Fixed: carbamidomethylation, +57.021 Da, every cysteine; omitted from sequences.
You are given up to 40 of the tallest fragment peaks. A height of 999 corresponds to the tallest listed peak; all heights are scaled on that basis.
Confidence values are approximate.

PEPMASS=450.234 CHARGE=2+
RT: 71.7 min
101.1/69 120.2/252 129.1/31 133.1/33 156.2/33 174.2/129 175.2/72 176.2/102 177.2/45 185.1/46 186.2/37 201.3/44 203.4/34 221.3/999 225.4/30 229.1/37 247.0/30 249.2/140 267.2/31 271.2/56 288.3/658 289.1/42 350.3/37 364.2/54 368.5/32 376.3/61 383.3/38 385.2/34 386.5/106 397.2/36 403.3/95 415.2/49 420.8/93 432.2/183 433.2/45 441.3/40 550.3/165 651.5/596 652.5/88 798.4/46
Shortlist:
1. TFTFDIR [99%]
Chemical formula: C42H62N10O12
Monoisotopic mass: 898.4549 Da
Cleavages seen: 6 of 6
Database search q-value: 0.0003
Protein: Probable ABC transporter-binding protein DR_1571 (DR_1571, Q9RU24)
Protein positions: 98-104
Measured neutral mass: 898.453 Da
Interpreted peaks: 221.3 [a_2+], 288.3 [y_2+], 651.5 [y_5+], 120.2 [imm F], 550.3 [y_4+], 249.2 [b_2+], 403.3 [y_3+], 652.5 [y_5+ isotope], 175.2 [y_1+], 271.2 [y_2-NH3+], 798.4 [y_6+], 441.3 [precursor-H2O++], 350.3 [b_3+], 385.2 [y_3-H2O+]

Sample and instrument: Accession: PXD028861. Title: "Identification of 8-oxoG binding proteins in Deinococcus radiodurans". Material from Deinococcus radiodurans R1 = ATCC 13939 = DSM 20539 was analysed. Conditions of this sample: strain: R1 (ATCC 13939); material: whole-cell lysate; genotype: wild type; treatment: 8-oxoG-modified RNA bait; medium: TGY; time: harvested at OD600 0.8; extract: RNA affinity pull-down eluate. The protein sample was treated with trypsin for digestion. MS/MS fragmentation: HCD. Fragment m/z values are accurate only to about 0.5.